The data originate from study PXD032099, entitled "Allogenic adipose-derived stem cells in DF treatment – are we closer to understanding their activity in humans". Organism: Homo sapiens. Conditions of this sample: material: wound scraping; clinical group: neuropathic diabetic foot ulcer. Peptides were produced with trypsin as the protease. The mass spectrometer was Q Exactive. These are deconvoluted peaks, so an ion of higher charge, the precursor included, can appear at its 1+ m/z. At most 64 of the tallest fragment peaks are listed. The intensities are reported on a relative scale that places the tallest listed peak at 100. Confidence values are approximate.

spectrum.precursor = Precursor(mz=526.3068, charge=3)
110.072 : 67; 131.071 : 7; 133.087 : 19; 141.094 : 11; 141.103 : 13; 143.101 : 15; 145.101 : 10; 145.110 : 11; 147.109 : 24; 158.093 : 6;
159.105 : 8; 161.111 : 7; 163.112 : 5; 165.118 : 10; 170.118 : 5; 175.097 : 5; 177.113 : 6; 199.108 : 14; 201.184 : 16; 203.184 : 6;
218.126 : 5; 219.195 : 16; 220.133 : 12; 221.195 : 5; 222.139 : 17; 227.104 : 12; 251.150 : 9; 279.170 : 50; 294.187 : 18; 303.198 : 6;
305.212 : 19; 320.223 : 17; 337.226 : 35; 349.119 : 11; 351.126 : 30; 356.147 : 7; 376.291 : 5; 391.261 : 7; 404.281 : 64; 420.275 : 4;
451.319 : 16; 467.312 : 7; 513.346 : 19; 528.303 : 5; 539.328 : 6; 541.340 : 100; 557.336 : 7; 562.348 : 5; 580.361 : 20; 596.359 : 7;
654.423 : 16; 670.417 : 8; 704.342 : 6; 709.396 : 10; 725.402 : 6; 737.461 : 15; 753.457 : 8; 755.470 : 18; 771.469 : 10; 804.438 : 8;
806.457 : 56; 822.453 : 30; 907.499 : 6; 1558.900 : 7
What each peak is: 451.319 [y1 +K[iTRAQ8plex]] | 580.361 [y2 +E] | 709.396 [y3 +E] | 806.457 [y4 +P] | 907.499 [y5 +T] | 404.281 [b1 +[iTRAQ8plex]-V] | 557.336 [b2 +H[Oxidation]] | 279.170 [b2++] | 670.417 [b3 +L] | 771.469 [b4 +T] | 562.348 [y2-H2O] | 539.328 [b2-H2O] | 753.457 [b4-H2O] | 376.291 [a1] | 356.147 [PEE internal] | 110.072 [imm. H] | 305.212 [tag ion]
Interpretation: [iTRAQ8plex]-VH[Oxidation]LTPEEK[iTRAQ8plex]
Confidence in the match: about even
Alternatives: [iTRAQ8plex]-VHLTP[Oxidation]EEK[iTRAQ8plex], less likely
Too few site-determining ions to place the modification firmly.
Precursor neutral mass: 1575.899 Da